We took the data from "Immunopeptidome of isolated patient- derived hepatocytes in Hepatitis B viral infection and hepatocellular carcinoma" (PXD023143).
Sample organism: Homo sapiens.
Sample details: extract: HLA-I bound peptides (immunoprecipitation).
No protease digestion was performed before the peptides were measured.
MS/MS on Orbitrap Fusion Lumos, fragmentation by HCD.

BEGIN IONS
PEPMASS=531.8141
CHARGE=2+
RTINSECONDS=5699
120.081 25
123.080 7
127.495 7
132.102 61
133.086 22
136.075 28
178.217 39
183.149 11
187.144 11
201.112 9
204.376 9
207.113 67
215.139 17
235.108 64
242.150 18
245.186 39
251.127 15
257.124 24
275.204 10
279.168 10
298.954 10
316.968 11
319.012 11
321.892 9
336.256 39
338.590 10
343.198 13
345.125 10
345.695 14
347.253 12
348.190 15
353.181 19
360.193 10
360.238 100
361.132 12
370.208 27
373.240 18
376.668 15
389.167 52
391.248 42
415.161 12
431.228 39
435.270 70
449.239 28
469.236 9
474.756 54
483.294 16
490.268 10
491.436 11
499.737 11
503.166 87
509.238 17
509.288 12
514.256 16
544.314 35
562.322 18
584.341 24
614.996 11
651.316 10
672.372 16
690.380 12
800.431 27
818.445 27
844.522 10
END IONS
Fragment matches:
y1 +L: 132.102
y2 +L: 245.186
y3 +Q: 373.240
b2 +AY: 235.108
b3 +L: 348.190
b4 +T: 449.239
b5 +I: 562.322
b6 +Q: 690.380
b7 +Q: 818.445
y4-H2O: 483.294
b4-H2O: 431.228
b5-H2O: 544.314
b6-H2O: 672.372
b7-H2O: 800.431
a2: 207.113
TIQ internal: 343.198
IQQ internal: 370.208
Imm-Y: 136.075
Putative peptide: AYLTIQQLL
Estimated confidence: 0.99
Formula: C50H83N11O14
Precursor mass error: +1.5 ppm
Explained intensity: 36%
Backbone bonds with an ion: 7 of 8
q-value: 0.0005
Measured neutral mass: 1061.614 Da
Order not shown by the fragments: A1-Y2